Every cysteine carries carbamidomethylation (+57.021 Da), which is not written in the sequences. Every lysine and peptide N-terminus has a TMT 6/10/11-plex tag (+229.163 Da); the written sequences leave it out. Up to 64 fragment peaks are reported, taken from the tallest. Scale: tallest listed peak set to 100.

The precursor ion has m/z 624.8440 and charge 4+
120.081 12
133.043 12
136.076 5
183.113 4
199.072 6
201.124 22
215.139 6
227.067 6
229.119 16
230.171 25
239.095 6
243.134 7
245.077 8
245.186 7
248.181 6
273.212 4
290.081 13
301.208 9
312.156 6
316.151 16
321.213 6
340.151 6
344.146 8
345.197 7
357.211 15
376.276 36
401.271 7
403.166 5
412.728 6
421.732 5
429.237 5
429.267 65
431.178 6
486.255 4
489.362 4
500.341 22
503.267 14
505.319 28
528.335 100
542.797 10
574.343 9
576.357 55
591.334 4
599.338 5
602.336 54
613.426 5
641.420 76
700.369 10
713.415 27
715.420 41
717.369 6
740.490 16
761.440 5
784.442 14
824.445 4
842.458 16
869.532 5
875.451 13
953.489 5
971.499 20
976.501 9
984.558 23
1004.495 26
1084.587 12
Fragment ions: {"376.276": "y1", "505.319": "y2", "576.357": "y3", "713.415": "y4", "357.211": "y4++", "842.458": "y5", "421.732": "y5++", "971.499": "y6", "486.255": "y6++", "1084.587": "y7", "542.797": "y7++", "599.338": "y8++", "700.369": "y10++", "301.208": "b1", "429.267": "b2", "528.335": "b3", "641.420": "b4", "740.490": "b5", "869.532": "b6", "984.558": "b7", "824.445": "y5-H2O", "412.728": "y5-H2O++", "953.489": "y6-H2O", "976.501": "y15-NH3++", "273.212": "a1", "401.271": "a2", "500.341": "a3", "613.426": "a4", "183.113": "int IS-H2O", "201.124": "int IS", "215.139": "int LE-CO", "227.067": "int ED-H2O", "229.119": "int VE", "243.134": "int LE", "245.077": "int ED", "316.151": "int DIS", "344.146": "int VED", "429.237": "int ISDI", "431.178": "int DISD", "230.171": "tag ion"}
Interpretation: AQVLVEDISDILEEHAEK
Match confidence: high, 99%
Mods: only the fixed ones
Theoretical neutral mass: 2495.3525 Da
Precursor error: -2.2 ppm
Source protein: Rho guanine nucleotide exchange factor 16 (ARHGEF16, Q5VV41)
Residues whose order the peaks leave open: S9-D10

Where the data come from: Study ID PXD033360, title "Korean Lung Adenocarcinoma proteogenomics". Sampled organism(s): Homo sapiens. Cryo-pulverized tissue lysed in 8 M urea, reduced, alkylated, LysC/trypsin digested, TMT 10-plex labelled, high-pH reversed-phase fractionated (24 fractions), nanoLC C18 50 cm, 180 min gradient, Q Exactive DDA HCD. Digestion protease: trypsin. Peptides were fragmented with HCD and the spectra were recorded on Q Exactive.